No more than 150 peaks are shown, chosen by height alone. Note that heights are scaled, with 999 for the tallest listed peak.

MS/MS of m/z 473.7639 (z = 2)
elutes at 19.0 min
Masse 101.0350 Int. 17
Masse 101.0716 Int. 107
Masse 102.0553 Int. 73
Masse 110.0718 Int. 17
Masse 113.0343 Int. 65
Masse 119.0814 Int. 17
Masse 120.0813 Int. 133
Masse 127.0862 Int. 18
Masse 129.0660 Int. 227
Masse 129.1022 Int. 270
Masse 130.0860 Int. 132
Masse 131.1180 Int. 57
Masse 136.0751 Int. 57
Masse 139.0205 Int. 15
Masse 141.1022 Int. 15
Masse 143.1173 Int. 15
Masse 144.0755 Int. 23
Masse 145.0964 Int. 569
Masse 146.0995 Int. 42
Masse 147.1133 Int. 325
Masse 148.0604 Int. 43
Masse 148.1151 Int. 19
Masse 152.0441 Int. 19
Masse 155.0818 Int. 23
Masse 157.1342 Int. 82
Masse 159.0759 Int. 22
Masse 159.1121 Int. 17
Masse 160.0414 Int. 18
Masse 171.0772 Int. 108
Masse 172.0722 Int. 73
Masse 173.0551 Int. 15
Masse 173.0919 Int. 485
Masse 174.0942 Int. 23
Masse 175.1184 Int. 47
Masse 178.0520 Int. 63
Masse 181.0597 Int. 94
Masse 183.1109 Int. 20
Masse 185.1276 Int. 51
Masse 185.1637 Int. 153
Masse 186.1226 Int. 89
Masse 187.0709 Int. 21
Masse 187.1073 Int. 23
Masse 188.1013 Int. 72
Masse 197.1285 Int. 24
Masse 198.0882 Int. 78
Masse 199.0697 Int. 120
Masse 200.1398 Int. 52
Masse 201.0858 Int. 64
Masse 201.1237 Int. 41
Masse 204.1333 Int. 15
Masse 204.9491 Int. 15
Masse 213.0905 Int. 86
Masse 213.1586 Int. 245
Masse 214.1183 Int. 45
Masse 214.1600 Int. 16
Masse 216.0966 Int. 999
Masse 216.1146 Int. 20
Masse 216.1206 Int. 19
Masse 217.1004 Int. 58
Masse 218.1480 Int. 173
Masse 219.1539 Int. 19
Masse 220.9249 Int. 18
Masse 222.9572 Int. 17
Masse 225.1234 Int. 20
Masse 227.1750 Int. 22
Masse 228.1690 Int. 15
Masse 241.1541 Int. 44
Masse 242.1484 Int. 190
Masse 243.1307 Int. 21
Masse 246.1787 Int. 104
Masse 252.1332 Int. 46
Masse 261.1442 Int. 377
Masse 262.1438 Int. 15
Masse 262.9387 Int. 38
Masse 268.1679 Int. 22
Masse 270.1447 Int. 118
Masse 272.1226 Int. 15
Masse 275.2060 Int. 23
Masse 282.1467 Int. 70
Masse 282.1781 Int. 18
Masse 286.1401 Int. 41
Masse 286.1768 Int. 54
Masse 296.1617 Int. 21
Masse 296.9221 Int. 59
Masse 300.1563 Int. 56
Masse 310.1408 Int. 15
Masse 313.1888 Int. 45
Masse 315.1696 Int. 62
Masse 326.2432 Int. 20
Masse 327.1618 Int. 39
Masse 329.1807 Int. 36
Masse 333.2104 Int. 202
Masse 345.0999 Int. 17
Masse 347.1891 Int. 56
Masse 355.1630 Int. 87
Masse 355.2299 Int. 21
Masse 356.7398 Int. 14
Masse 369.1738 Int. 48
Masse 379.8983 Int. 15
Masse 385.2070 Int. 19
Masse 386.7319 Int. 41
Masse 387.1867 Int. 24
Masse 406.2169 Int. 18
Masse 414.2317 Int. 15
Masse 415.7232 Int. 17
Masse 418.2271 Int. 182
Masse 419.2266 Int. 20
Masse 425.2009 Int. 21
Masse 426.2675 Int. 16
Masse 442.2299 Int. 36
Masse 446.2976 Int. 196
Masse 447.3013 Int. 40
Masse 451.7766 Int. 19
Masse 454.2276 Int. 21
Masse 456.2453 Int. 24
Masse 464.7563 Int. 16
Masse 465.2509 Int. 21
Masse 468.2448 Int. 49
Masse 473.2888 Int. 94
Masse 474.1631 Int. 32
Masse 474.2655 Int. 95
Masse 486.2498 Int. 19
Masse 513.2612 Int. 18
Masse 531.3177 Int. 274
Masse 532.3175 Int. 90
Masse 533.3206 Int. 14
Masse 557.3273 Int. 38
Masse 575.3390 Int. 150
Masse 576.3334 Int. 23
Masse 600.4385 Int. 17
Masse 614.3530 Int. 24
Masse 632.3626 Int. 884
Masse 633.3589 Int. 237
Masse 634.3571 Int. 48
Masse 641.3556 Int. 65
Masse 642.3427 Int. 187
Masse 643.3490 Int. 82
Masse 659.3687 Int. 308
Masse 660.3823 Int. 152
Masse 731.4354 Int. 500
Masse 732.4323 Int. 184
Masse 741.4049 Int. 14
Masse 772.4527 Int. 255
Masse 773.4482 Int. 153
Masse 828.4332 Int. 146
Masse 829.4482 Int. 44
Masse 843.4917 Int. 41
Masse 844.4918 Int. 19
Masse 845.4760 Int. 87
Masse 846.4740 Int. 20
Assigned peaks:
102.0553 → imm E
129.1022 → y1-18
130.0860 → y1-17
147.1133 → y1
148.1151 → y1 iso1
188.1013 → a2
198.0882 → b2-18
199.0697 → b2-17
216.0966 → b2
217.1004 → b2 iso1
228.1690 → y2-18
246.1787 → y2
282.1467 → internal-GEL-18
286.1401 → internal-VGE
300.1563 → internal-GEL
315.1696 → b3
333.2104 → y3
355.1630 → b4-17
387.1867 → internal-GELS
414.2317 → y8-18^2
446.2976 → y4
447.3013 → y4 iso1
464.7563 → precursor-18^2
465.2509 → precursor-17^2
557.3273 → y5-18
575.3390 → y5
614.3530 → y6-18
632.3626 → y6
731.4354 → y7
732.4323 → y7 iso1
828.4332 → y8-17
845.4760 → y8
846.4740 → y8 iso1
Candidate sequences:
  TNVGELSVK, high, 99%
Theoretical neutral mass: 945.5131 Da
Share of listed intensity explained: 39%
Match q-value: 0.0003
Protein: Lysine--tRNA ligase (lysS, P37477)
Position in protein: 127-135
Precursor neutral mass: 945.513 Da

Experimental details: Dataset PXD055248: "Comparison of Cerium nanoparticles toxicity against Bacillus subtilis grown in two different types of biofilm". In terms of species, the sample is from Bacillus subtilis. The study compares the proteome of Bacillus subtilis grown in two biofilm modes, pellicle biofilm and swarming, and the bacterial response to cerium oxide and SiO2 nanoparticles at high and low concentrations in each mode. Shotgun proteomics was used to find differences linked to growth mode, such as sporulation, and to nanoparticle exposure, such as iron homeostasis. Recorded for this sample: strain: NCIB3610. Protease used: trypsin. Data acquired on Q Exactive.